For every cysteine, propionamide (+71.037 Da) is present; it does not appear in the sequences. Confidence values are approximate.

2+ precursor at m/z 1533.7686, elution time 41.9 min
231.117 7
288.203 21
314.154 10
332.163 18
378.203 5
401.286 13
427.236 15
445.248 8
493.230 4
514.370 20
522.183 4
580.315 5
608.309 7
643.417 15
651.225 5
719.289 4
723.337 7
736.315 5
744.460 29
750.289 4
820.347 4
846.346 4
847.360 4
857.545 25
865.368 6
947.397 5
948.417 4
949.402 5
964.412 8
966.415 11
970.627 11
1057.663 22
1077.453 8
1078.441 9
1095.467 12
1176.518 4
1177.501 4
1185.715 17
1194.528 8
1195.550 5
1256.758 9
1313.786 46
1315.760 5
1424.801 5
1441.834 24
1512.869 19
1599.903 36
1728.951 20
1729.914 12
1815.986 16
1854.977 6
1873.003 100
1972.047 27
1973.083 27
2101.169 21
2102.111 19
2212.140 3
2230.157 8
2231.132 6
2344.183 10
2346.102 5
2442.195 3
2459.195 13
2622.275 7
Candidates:
* MVTLYDNEEVGSESAQGAQSLLTELILR [0.99]
Formula: C131H216N34O48S
Precursor error: -0.0 ppm
Share of listed intensity explained: 83%
Cleavages seen: 25 of 27
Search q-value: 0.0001
Residues whose order the peaks leave open: M1-V2, L27-R28
Annotation:
* 231.117 = b2
* 288.203 = y2
* 314.154 = b3-H2O
* 332.163 = b3
* 378.203 = int. TLY
* 401.286 = y3
* 427.236 = b4-H2O
* 445.248 = b4
* 493.230 = int. TLYD
* 514.370 = y4
* 522.183 = int. YDNE
* 580.315 = a5
* 608.309 = b5
* 643.417 = y5
* 723.337 = b6
* 744.460 = y6
* 820.347 = b7-NH3
* 857.545 = y7
* 948.417 = b8-H2O
* 949.402 = b8-NH3
* 966.415 = b8
* 970.627 = y8
* 1057.663 = y9
* 1077.453 = b9-H2O
* 1078.441 = b9-NH3
* 1095.467 = b9
* 1176.518 = b10-H2O
* 1177.501 = b10-NH3
* 1185.715 = y10
* 1194.528 = b10
* 1256.758 = y11
* 1313.786 = y12
* 1424.801 = y13-NH3
* 1441.834 = y13
* 1512.869 = y14
* 1599.903 = y15
* 1728.951 = y16
* 1815.986 = y17
* 1854.977 = y18-H2O
* 1873.003 = y18
* 1972.047 = y19
* 2212.140 = y21-H2O
* 2230.157 = y21
* 2344.183 = y22
* 2442.195 = y23-NH3
* 2459.195 = y23
* 2622.275 = y24

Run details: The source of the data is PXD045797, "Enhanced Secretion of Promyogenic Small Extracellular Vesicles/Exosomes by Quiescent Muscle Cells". Species: Mus musculus. Conditions of this sample: strain: C2C12A2 myoblast subclone; material: small extracellular vesicles (exosomes) from culture supernatant; extract: ultracentrifugation exosome pellet, SDS-PAGE in-gel trypsin digest. The protease used was trypsin. Spectra from Orbitrap Exploris 240, fragmentation method HCD.